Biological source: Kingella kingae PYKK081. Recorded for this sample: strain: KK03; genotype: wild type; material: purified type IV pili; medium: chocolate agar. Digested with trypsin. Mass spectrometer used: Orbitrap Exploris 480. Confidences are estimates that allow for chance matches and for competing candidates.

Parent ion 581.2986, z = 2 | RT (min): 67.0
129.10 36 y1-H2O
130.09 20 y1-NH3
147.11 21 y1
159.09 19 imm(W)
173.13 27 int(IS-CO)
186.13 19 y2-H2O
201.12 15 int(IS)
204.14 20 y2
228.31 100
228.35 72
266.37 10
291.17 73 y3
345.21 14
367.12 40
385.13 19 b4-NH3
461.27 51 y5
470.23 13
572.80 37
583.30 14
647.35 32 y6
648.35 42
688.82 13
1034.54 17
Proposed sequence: QGDTLWGISGK
Confidence: high, 99%
Mods: none
Monoisotopic mass: 1160.5826 Da
Precursor mass error: +0.1 ppm
Explained intensity: 49%
Order taken from the database: Q1-L5, G7-I8